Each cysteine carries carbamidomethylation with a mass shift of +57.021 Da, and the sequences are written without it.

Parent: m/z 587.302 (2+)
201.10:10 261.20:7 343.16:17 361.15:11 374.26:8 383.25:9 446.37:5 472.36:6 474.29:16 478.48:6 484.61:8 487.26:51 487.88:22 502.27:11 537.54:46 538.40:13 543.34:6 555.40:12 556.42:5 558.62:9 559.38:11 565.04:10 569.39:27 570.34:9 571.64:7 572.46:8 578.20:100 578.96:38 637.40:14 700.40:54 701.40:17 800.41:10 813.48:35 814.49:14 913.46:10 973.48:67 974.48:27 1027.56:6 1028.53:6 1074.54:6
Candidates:
1) VTCIYYLNK [near certain]
Intensity explained: 70%
Cleavages seen: 8 of 8
Neutral mass: 1172.589 Da
Order not shown by the fragments: none
Fragment annotation:
578.20 precursor-18^2+
973.48 y7
700.40 y5
487.26 y7^2+
537.54 y4 or y8^2+
813.48 y6
974.48 y7 iso1
701.40 y5 iso1
343.16 b3-18
474.29 b4
637.40 b5
814.49 y6 iso1
361.15 b3
800.41 b6
201.10 b2
913.46 b7
374.26 y3
261.20 y2
1074.54 y8
1027.56 b8
446.37 a4

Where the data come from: Sample conditions: run type: standard; material: synthetic tryptic peptide pool. MS instrument: Orbitrap Fusion ETD | fragmentation: CID. The fragment scans are low resolution (about ±0.5 m/z). These are synthetic peptides, not a digest.